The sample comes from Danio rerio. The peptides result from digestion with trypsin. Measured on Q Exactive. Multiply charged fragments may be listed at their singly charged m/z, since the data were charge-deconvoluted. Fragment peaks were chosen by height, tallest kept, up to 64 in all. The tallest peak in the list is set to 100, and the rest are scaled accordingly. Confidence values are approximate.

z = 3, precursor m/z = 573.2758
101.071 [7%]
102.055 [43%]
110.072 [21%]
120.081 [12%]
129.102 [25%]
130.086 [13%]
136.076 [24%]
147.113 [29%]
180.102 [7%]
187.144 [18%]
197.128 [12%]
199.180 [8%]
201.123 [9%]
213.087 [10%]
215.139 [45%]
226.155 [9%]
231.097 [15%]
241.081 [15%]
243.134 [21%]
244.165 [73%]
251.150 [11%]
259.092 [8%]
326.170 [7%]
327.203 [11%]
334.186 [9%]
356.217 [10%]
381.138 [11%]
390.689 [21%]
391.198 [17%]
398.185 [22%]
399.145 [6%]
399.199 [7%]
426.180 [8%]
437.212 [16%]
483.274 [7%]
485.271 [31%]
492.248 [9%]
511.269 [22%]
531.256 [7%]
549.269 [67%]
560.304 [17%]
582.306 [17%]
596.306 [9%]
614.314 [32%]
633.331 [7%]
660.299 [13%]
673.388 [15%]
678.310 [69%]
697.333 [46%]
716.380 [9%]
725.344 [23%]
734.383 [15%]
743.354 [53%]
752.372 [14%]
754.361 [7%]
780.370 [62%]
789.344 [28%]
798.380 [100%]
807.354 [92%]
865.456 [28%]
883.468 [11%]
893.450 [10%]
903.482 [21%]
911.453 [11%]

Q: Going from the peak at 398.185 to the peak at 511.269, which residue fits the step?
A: They sit 113.084 apart, and that matches leucine or isoleucine (L/I) (residue mass 113.084).

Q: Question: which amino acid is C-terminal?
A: Lysine (K)

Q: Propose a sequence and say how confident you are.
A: {"LM[Oxidation]HLADTIEEGTM[Oxidation]PK": 0.99}

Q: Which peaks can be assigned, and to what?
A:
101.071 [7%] [unknown]
102.055 [43%] [imm E]
110.072 [21%] [imm H]
120.081 [12%] [unknown]
129.102 [25%] [y(1)-18]
130.086 [13%] [y(1)-17]
136.076 [24%] [unknown]
147.113 [29%] [y(1)]
180.102 [7%] [unknown]
187.144 [18%] [internal TI-28]
197.128 [12%] [b(2)-64]
199.180 [8%] [unknown]
201.123 [9%] [unknown]
213.087 [10%] [unknown]
215.139 [45%] [internal TI]
226.155 [9%] [y(2)-18]
231.097 [15%] [internal EE-28]
241.081 [15%] [internal EE-18]
243.134 [21%] [internal IE]
244.165 [73%] [y(2)]
251.150 [11%] [internal HL]
259.092 [8%] [internal EE]
326.170 [7%] [unknown]
327.203 [11%] [y(3)-64]
334.186 [9%] [b(3)-64]
356.217 [10%] [unknown]
381.138 [11%] [unknown]
390.689 [21%] [b(7)-18^2]
391.198 [17%] [y(3)]
398.185 [22%] [b(3)]
399.145 [6%] [unknown]
399.199 [7%] [unknown]
426.180 [8%] [unknown]
437.212 [16%] [internal HLAD]
483.274 [7%] [a(4)]
485.271 [31%] [y(5)-64]
492.248 [9%] [y(4)]
511.269 [22%] [b(4)]
531.256 [7%] [y(5)-18]
549.269 [67%] [y(5)]
560.304 [17%] [unknown]
582.306 [17%] [b(5)]
596.306 [9%] [unknown]
614.314 [32%] [y(6)-64]
633.331 [7%] [b(6)-64]
660.299 [13%] [y(6)-18]
673.388 [15%] [unknown]
678.310 [69%] [y(6)]
697.333 [46%] [b(6)]
716.380 [9%] [unknown]
725.344 [23%] [unknown]
734.383 [15%] [b(7)-64]
743.354 [53%] [y(7)-64]
752.372 [14%] [unknown]
754.361 [7%] [unknown]
780.370 [62%] [b(7)-18]
789.344 [28%] [y(7)-18]
798.380 [100%] [b(7)]
807.354 [92%] [y(7)]
865.456 [28%] [unknown]
883.468 [11%] [unknown]
893.450 [10%] [b(8)-18]
903.482 [21%] [unknown]
911.453 [11%] [unknown]

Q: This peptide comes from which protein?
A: Guanine nucleotide-binding protein (G protein), alpha transducing activity polypeptide 1 (gnat1, Q90WX6), residues 103 to 117.

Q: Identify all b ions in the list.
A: b3, b4, b5, b6 and b7.